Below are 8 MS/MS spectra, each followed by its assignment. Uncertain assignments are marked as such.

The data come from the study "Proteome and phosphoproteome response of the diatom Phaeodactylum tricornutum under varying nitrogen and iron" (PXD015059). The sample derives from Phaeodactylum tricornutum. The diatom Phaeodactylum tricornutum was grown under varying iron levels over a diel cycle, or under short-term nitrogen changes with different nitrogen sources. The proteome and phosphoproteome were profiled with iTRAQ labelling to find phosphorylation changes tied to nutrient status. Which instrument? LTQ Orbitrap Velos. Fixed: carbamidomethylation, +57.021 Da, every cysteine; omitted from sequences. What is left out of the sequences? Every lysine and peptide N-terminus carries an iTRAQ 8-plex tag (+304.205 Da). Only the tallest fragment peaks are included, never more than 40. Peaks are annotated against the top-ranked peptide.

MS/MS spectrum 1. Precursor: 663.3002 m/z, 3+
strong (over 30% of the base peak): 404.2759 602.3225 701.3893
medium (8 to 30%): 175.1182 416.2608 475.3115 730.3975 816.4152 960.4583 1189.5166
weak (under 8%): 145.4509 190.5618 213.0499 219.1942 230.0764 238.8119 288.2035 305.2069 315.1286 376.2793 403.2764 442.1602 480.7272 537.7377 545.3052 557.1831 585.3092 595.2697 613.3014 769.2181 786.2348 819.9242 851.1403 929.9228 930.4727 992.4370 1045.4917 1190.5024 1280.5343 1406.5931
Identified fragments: none made
Ranked matches: unidentified
Measured neutral mass: 1986.879 Da

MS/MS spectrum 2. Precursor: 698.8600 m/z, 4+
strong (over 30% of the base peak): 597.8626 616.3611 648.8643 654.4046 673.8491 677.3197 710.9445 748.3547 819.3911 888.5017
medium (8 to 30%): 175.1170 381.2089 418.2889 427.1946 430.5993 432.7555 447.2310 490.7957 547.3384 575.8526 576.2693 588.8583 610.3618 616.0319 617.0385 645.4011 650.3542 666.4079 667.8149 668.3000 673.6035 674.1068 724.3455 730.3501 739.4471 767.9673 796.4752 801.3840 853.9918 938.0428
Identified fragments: [(175.12, "y(1) +R"), (447.23, "y(4) +QSG"), (576.27, "y(5) +E"), (677.32, "y(6) +T"), (748.35, "y(7) +A"), (819.39, "y(8) +A"), (490.80, "b(4)^2"), (547.34, "b(5)^2 +I"), (597.86, "b(6)^2 +T"), (654.40, "b(7)^2 +I"), (710.94, "b(8)^2 +I"), (739.45, "b(9)^2 +G"), (767.97, "b(10)^2 +G"), (796.48, "b(11)^2 +G"), (853.99, "b(12)^2 +D"), (730.35, "y(7)-H2O"), (801.38, "y(8)-H2O"), (588.86, "b(6)-H2O^2"), (645.40, "b(7)-H2O^2"), (888.50, "b(13)-H3PO4^2"), (938.04, "b(14)-H3PO4^2"), (674.11, "p-H3PO4^4")]
Ranked matches:
1) DKGAITIIGGGDS(+79.97)VAATEQSGR selected as M+1: 0.90
Calculated monoisotopic mass: 2790.4374 Da
Measured neutral mass: 2791.411 Da (M+1 peak)

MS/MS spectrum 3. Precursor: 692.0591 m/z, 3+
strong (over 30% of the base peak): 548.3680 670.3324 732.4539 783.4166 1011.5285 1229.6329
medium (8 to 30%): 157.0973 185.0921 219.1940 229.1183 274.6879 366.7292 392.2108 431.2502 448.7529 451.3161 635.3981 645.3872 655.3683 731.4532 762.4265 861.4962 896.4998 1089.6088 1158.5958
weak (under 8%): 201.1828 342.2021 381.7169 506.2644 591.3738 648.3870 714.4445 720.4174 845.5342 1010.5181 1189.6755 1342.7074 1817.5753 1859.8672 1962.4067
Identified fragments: [(451.32, "y(1) +K"), (548.37, "y(2) +P"), (274.69, "y(2)^2"), (635.40, "y(3) +S"), (732.45, "y(4) +P"), (366.73, "y(4)^2"), (845.53, "y(5) +L"), (670.33, "b(3) +DSY"), (783.42, "b(4) +L"), (896.50, "b(5) +L"), (1011.53, "b(6) +D"), (1158.60, "b(7) +F"), (1229.63, "b(8) +A"), (1342.71, "b(9) +L"), (714.44, "y(4)-H2O"), (157.10, "int. PS-CO"), (185.09, "int. PS"), (229.12, "int. LD"), (342.20, "int. LLD")]
Ranked matches:
1) DSYLLDFALPSPK: 0.99
Calculated monoisotopic mass: 2073.1608 Da
Measured neutral mass: 2073.155 Da

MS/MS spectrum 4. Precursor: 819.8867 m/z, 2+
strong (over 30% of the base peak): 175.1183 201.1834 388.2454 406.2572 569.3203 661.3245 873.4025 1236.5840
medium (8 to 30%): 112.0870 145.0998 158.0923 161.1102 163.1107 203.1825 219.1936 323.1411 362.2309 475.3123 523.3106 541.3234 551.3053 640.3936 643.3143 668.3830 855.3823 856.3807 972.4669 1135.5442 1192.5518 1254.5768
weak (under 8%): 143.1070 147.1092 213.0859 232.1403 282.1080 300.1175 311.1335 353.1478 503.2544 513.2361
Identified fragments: [(175.12, "y(1) +R"), (232.14, "y(2) +G"), (406.26, "b(1) +T"), (569.32, "b(2) +Y"), (668.38, "b(3) +V"), (158.09, "y(1)-NH3"), (503.25, "y(5)-H3PO4"), (661.32, "y(7)-H3PO4"), (873.40, "y(9)-H3PO4"), (972.47, "y(10)-H3PO4"), (1135.54, "y(11)-H3PO4"), (551.31, "b(2)-H2O"), (541.32, "a(2)"), (640.39, "a(3)"), (213.09, "int. PD"), (282.11, "int. PDS-H2O"), (300.12, "int. PDS"), (112.09, "immonium R-NH3")]
Ranked matches:
1) TYVPDSAS(+79.97)TTGR: 0.50
2) TYVPDSAST(+79.97)TGR: 0.25
3) TYVPDS(+79.97)ASTTGR: 0.20
Localization is not certain.
Measured neutral mass: 1637.759 Da

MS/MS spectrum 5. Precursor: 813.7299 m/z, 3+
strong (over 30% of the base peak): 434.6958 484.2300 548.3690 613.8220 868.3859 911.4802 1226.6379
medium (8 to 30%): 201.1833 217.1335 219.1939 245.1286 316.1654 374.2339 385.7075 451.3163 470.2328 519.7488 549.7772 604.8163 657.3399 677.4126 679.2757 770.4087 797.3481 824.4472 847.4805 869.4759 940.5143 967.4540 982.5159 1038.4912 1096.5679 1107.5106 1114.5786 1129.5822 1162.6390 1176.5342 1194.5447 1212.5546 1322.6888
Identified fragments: [(451.32, "y(1) +K"), (548.37, "y(2) +P"), (677.41, "y(3) +E"), (824.45, "y(4) +M(+15.99)"), (911.48, "y(5) +S"), (982.52, "y(6) +A"), (1129.58, "y(7) +F"), (1226.64, "y(8) +P"), (613.82, "y(8)^2"), (657.34, "y(9)^2 +S"), (797.35, "b(5)"), (868.39, "b(6) +A"), (967.45, "b(7) +V"), (1038.49, "b(8) +A"), (1212.55, "b(10) +SS"), (847.48, "y(5)-CH4SO"), (1162.64, "y(8)-CH4SO"), (604.82, "y(8)-H2O^2"), (770.41, "b(6)-H3PO4"), (869.48, "b(7)-H3PO4"), (940.51, "b(8)-H3PO4"), (1107.51, "b(9)-H2O"), (1114.58, "b(10)-H3PO4"), (1194.54, "b(10)-H2O"), (217.13, "int. PF-CO"), (245.13, "int. PF"), (316.17, "int. PFA"), (679.28, "int. PFASM(+15.99)E")]
Ranked matches:
1) S(+79.97)PGGNAVASSPFASM(+15.99)EPK selected as M+1: 0.99
Calculated monoisotopic mass: 2437.1810 Da
Measured neutral mass: 2438.168 Da (M+1 peak)

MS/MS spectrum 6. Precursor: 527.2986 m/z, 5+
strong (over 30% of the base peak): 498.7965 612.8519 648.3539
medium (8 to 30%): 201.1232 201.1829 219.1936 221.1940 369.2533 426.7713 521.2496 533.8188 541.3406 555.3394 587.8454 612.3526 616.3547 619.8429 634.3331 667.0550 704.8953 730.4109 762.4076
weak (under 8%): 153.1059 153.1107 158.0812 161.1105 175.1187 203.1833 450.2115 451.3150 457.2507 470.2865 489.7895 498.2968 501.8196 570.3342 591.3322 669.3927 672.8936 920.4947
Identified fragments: [(175.12, "y(1) +R"), (450.21, "y(3) +M(+15.99)Q"), (521.25, "y(4) +A"), (634.33, "y(5) +L"), (533.82, "y(6)^2 +K"), (591.33, "y(7)^2 +D"), (619.84, "y(8)^2 +G"), (648.35, "y(9)^2 +G"), (704.90, "y(10)^2 +L"), (762.41, "y(11)^2 +D"), (426.77, "b(2)^2 +KD"), (470.29, "b(3)^2 +S"), (498.80, "b(4)^2 +G"), (555.34, "b(5)^2 +I"), (612.85, "b(6)^2 +D"), (669.39, "b(7)^2 +L"), (667.06, "b(11)^3"), (457.25, "y(4)-CH4SO"), (570.33, "y(5)-CH4SO"), (501.82, "y(6)-CH4SO^2"), (587.85, "y(8)-CH4SO^2"), (616.35, "y(9)-CH4SO^2"), (672.89, "y(10)-CH4SO^2"), (730.41, "y(11)-CH4SO^2"), (489.79, "b(4)-H2O^2")]
Ranked matches:
1) KDSGIDLGGDKLAM(+15.99)QR: 0.99
Calculated monoisotopic mass: 2631.4782 Da
Measured neutral mass: 2631.457 Da

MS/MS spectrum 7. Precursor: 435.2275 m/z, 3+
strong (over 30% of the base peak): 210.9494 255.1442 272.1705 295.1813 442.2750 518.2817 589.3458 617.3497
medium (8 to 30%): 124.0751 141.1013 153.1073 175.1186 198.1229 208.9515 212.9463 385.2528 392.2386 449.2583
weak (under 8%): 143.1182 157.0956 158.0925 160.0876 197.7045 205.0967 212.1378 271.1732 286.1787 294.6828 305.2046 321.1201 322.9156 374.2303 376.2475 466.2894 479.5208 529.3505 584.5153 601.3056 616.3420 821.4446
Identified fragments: [(175.12, "y(1) +R"), (272.17, "y(2) +P"), (385.25, "y(3) +I"), (442.28, "y(4) +G"), (589.35, "y(5) +F"), (295.18, "y(5)^2"), (392.24, "b(1) +S"), (449.26, "b(2) +G"), (158.09, "y(1)-NH3"), (255.14, "y(2)-NH3"), (518.28, "b(3)-H3PO4"), (617.35, "b(4)-H3PO4"), (821.44, "b(6)-H3PO4"), (205.10, "int. FG")]
Ranked matches:
1) SGS(+79.97)VFGIPR: 0.99
Calculated monoisotopic mass: 1302.6640 Da
Measured neutral mass: 1302.661 Da

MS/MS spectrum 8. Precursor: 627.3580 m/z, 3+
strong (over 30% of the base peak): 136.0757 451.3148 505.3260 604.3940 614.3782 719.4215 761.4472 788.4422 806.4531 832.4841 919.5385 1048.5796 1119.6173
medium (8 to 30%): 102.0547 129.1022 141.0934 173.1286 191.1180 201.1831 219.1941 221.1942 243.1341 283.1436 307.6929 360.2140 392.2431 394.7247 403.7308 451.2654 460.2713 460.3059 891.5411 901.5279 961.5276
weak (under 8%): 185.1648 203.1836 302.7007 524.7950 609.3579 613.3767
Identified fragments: [(451.31, "y(1) +K"), (614.38, "y(2) +Y"), (307.69, "y(2)^2"), (761.45, "y(3) +F"), (832.48, "y(4) +A"), (961.53, "y(5) +E"), (392.24, "b(1) +S"), (505.33, "b(2) +L"), (604.39, "b(3) +V"), (719.42, "b(4) +D"), (806.45, "b(5) +S"), (919.54, "b(6) +L"), (1048.58, "b(7) +E"), (1119.62, "b(8) +A"), (788.44, "b(5)-H2O"), (901.53, "b(6)-H2O"), (891.54, "a(6)"), (243.13, "int. LE"), (102.05, "immonium E"), (136.08, "immonium Y")]
Ranked matches:
1) SLVDSLEAFYK: 0.99
Calculated monoisotopic mass: 1879.0552 Da
Measured neutral mass: 1879.052 Da